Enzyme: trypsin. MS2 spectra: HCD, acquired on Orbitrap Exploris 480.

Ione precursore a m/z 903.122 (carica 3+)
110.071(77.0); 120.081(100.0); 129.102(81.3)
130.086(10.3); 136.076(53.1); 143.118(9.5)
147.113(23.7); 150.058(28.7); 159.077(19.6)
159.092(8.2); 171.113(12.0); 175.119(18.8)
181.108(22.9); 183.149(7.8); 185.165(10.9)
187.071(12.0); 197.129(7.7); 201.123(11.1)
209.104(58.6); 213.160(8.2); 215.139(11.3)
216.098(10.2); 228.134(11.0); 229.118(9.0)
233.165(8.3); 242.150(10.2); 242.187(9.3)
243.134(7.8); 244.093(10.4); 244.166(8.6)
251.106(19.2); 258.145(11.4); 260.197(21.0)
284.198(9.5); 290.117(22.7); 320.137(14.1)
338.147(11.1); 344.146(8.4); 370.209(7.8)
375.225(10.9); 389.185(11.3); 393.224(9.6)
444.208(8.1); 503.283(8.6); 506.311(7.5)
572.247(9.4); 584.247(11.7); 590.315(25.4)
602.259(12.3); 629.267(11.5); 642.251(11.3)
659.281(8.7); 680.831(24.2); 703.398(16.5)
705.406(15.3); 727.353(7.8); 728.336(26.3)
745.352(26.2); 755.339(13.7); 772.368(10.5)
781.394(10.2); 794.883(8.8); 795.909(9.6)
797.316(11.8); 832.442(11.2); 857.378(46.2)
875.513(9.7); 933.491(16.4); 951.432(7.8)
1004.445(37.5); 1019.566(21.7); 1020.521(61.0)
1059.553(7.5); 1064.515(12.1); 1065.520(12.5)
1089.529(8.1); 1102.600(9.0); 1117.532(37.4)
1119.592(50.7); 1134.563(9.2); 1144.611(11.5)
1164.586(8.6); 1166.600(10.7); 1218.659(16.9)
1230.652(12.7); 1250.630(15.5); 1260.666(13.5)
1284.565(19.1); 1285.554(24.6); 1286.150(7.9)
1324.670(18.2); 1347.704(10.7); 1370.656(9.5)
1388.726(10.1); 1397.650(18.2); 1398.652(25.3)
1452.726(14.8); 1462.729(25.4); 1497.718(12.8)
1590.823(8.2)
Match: HAESFGVEFLKDEVVSTELSQDLK [very high]
Share of listed intensity explained: 57%; Bonds covered: 21 of 23; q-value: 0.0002; Observed mass: 2706.344 Da
Ion assignments: y1+ +K 147.113, y2+ +L 260.197, y3+ +D 375.225, y4+ +Q 503.283, y5+ +S 590.315, y6+ +L 703.398, y7+ +E 832.442, y8+ +T 933.491, y9+ +S 1020.521, y10+ +V 1119.592, y11+ +V 1218.659, y12+ +E 1347.704, y13+ +D 1462.729, y14+ +K 1590.823, y14++ 795.909, b2+ +HA 209.104, b3+ +E 338.147, b5+ +SF 572.247, b6+ +G 629.267, b7+ +V 728.336, b8+ +E 857.378, b9+ +F 1004.445, b10+ +L 1117.532, b12++ +KD 680.831, b13++ +E 745.352, b14++ +V 794.883, y1-H2O+ 129.102, y1-NH3+ 130.086, y2-H2O+ 242.187, y19-H2O++ 1059.553, b3-H2O+ 320.137, a2+ 181.108, internal LS 201.123, internal EL-CO 215.139, internal SQ 216.098, internal VE 229.118, internal EL 243.134, internal QD 244.093, internal DEV 344.146, internal LSQD 444.208, imm(H) 110.071, imm(F) 120.081